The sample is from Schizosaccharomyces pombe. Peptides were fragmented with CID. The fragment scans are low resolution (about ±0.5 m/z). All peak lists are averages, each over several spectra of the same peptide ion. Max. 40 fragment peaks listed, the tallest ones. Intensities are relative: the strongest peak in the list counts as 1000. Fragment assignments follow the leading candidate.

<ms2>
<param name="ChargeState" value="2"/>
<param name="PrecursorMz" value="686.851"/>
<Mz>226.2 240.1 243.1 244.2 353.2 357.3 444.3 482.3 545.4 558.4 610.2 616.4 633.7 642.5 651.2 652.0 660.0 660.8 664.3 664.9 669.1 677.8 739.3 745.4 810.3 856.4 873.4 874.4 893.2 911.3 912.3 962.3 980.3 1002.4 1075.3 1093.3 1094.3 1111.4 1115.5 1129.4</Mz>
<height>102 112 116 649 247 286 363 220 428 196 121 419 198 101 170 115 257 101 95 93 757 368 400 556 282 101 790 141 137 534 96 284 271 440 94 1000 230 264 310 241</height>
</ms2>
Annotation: 244.2 [y2 +PK] | 357.3 [y3 +L] | 444.3 [y4 +S] | 545.4 [y5 +T] | 616.4 [y6 +A] | 745.4 [y7 +E] | 873.4 [y8 +Q] | 1002.4 [y9 +E] | 1115.5 [y10 +L] | 558.4 [y10(2+)] | 1129.4 [b10] | 226.2 [y2-18] | 856.4 [y8-17] | 240.1 [b2-18] | 353.2 [b3-18] | 482.3 [b4-18] | 610.2 [b5-18] | 739.3 [b6-18] | 810.3 [b7-18] | 1111.4 [b10-18] | 677.8 [p-18(2+)] | 874.4 [y8 iso1]
Candidate: EQLEQEATSLPK
Conf.: firm, 99%
Theoretical neutral mass: 1371.6882 Da
Organism: Schizosaccharomyces pombe